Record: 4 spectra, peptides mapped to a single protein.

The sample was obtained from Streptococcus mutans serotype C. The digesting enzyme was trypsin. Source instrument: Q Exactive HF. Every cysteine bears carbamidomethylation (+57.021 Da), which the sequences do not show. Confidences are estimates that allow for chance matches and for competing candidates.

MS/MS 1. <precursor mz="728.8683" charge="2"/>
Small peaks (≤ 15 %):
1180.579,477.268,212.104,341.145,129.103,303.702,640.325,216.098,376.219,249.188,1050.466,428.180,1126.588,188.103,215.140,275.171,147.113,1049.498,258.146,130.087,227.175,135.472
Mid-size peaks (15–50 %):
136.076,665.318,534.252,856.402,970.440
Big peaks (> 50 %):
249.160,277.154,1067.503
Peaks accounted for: 147.113 = y1+ +K, 275.171 = y2+ +Q, 376.219 = y3+ +T, 477.268 = y4+ +T, 640.325 = y5+ +Y, 856.402 = y7+ +ES, 970.440 = y8+ +N, 1067.503 = y9+ +P, 534.252 = y9++, 1180.579 = y10+ +L, 277.154 = b2+ +YL, 129.103 = y1-H2O+, 130.087 = y1-NH3+, 258.146 = y2-NH3+, 1049.498 = y9-H2O+, 1050.466 = y9-NH3+, 249.160 = a2+, 212.104 = internal PN, 227.175 = internal LL, 341.145 = internal PNE, 428.180 = internal PNES, 136.076 = immonium Y
Proposed peptide: YLLPNESYTTQK
Reliability: 99%

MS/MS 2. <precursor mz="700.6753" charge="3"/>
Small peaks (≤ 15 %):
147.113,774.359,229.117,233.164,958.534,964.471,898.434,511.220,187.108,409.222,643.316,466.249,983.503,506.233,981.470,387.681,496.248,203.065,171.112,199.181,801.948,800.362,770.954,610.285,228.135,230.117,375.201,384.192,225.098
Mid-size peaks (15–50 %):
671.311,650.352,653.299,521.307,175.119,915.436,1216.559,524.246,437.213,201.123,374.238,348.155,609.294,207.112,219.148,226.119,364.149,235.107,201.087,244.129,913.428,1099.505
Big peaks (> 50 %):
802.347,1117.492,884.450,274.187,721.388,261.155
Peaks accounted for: 147.113 = y1+ +K, 261.155 = y2+ +N, 374.238 = y3+ +L, 521.307 = y4+ +F, 650.352 = y5+ +E, 721.388 = y6+ +A, 884.450 = y7+ +Y, 983.503 = y8+ +V, 229.117 = b2+ +DI, 437.213 = b4+ +AH, 524.246 = b5+ +S, 671.311 = b6+ +F, 802.347 = b7+ +M, 915.436 = b8+ +L, 1117.492 = b10+ +SD, 1216.559 = b11+ +V, 244.129 = y2-NH3+, 506.233 = b5-H2O+, 653.299 = b6-H2O+, 201.123 = a2+, 496.248 = a5+, 643.316 = a6+, 774.359 = a7+, 201.087 = internal AE, 203.065 = internal SD, 207.112 = internal SF-CO, 225.098 = internal HS, 228.135 = internal LN, 235.107 = internal SF, 348.155 = internal AEF, 364.149 = internal YAE, 375.201 = internal FLN, 511.220 = internal YAEF
Proposed peptide: DIAHSFMLSDVYAEFLNK
Reliability: 99%

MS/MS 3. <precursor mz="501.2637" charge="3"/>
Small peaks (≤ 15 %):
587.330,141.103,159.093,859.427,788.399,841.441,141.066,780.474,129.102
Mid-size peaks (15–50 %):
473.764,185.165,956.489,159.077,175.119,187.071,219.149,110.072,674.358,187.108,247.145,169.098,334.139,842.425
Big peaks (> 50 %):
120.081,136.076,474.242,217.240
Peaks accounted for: 175.119 = y1+ +R, 474.242 = y4+ +ANN, 587.330 = y5+ +L, 674.358 = y6+ +S, 788.399 = y7+ +N, 956.489 = y9+ +PA, 187.071 = b2+ +GE, 334.139 = b3+ +F, 159.077 = a2+, 141.103 = internal PA-CO, 169.098 = internal PA, 219.149 = internal FV-CO, 247.145 = internal FV, 120.081 = immonium F
Proposed peptide: GEFVIPANSLANNR
Reliability: 99%

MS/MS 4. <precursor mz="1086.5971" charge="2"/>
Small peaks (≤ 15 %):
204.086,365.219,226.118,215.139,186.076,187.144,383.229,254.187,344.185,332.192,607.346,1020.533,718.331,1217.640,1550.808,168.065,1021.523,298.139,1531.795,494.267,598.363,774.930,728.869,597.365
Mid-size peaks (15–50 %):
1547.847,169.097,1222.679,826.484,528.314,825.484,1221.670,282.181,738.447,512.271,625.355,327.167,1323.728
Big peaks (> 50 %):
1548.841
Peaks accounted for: 332.192 = y3+ +ANK, 528.314 = y5+ +PV, 738.447 = y7+ +PL, 825.484 = y8+ +S, 1221.670 = y12+, 1547.847 = y15+ +PQT, 215.139 = b2+ +TL, 344.185 = b3+ +E, 512.271 = b5+ +PA, 625.355 = b6+ +I, 1531.795 = b15+, 494.267 = b5-H2O+, 607.346 = b6-H2O+, 187.144 = a2+, 282.181 = internal PAI, 298.139 = internal EPA, 327.167 = internal PQT, 826.484 = y8+ isotope, 1222.679 = y12+ isotope
Proposed peptide: TLEPAIPQTPEAVSPLPVANK
Reliability: 99%

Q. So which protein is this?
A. Dextranase (dexA, Q54443).

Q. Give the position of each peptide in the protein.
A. YLLPNESYTTQK (158-169), GEFVIPANSLANNR (170-183), DIAHSFMLSDVYAEFLNK (402-419), TLEPAIPQTPEAVSPLPVANK (753-773).

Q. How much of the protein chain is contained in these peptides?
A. 8% of the sequence (65 out of 850 residues).